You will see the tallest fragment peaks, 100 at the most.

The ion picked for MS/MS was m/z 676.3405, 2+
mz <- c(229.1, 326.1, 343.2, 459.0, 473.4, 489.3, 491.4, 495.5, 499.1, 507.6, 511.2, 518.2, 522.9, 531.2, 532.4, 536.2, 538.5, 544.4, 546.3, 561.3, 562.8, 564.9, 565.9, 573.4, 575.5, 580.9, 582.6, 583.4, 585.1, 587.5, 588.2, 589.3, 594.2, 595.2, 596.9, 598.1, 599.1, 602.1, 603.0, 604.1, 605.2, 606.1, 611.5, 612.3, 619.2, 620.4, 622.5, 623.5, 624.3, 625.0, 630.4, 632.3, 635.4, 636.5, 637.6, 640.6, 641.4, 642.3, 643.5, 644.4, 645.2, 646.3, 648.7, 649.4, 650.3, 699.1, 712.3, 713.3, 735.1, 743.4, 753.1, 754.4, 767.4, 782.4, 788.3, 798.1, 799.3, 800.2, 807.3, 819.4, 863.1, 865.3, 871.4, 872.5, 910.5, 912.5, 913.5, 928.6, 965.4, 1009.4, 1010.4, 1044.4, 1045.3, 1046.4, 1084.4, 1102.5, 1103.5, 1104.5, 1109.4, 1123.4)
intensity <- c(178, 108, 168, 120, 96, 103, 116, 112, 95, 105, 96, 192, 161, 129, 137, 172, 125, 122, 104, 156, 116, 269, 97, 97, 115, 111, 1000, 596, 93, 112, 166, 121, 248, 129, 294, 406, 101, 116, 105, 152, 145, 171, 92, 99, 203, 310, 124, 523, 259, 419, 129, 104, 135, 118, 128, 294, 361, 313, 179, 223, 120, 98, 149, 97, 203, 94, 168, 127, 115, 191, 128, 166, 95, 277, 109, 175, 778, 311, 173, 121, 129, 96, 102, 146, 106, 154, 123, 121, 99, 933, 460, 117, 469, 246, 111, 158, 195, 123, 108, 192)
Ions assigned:
511.2 y(4)
598.1 y(5) +S
712.3 y(6) +N
799.3 y(7) +S
912.5 y(8) +I
1009.4 y(9) +P
1123.4 y(10) +N
229.1 b(2) +NN
343.2 b(3) +N
754.4 b(7)
1084.4 b(10) +SQD
326.1 b(3)-17
536.2 b(5)-17
599.1 y(5) M+1
800.2 y(7) M+1
1010.4 y(9) M+1
Plausible peptides:
1. NNNPISNSQDIK(+8), 99%
Mods: a heavy SILAC label on K12
Error: +3.4 ppm
Backbone bonds with an ion: 8 of 11
Source protein: Teneurin-4 (TENM4, Q6N022)
Position in protein: 2454-2465
Observed mass: 1350.666 Da
Residues the ladder does not order: Q9-D10, I11-K12

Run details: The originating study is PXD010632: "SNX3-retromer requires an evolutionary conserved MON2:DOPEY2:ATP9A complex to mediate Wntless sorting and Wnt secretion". The sample was prepared from Homo sapiens. Recorded for this sample: strain: RPE-1; material: cell lysate; extract: GFP nanotrap immunoprecipitation; silac channels: GFP (light), GFP-SNX3 (medium), GFP-SNX12 (heavy). Proteolysis was carried out with trypsin. Instrument: LTQ Orbitrap Velos, CID. Fragment tolerance: 0.5 m/z.